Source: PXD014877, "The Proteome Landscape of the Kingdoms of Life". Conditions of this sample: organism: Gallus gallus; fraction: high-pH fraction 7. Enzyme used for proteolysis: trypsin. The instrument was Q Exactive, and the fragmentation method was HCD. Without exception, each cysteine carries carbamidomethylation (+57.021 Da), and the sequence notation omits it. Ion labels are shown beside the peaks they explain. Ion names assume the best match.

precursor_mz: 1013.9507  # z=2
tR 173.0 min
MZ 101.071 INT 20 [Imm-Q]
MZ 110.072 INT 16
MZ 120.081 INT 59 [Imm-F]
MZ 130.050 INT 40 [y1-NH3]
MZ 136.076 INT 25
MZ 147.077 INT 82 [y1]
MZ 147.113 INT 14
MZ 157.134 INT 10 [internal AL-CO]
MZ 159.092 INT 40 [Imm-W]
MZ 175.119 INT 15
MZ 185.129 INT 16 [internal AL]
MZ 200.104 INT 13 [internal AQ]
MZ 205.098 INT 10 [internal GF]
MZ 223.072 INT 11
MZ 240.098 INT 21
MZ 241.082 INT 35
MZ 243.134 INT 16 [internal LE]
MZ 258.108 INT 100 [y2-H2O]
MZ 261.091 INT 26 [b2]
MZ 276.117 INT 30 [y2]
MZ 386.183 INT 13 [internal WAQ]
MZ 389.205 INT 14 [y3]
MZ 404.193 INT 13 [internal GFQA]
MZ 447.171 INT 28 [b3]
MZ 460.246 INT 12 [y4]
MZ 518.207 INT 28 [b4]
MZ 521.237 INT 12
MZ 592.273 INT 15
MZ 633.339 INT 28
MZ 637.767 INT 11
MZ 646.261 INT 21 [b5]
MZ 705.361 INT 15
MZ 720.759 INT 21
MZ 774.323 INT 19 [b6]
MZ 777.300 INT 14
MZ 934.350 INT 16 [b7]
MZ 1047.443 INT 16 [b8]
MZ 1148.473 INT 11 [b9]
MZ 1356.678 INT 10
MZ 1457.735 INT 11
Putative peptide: MEWAQQCITSGFQALEQ - firm
Formula: C87H131N23O29S2
Monoisotopic mass: 2025.8924 Da
Precursor mass error: -2.8 ppm
Cleavages seen: 12 of 16
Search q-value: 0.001
Protein's organism: Gallus gallus
Observed mass: 2025.887 Da
Specificity: one end was not made by the enzyme
Residues whose order the peaks leave open: M1-E2, S10-Q13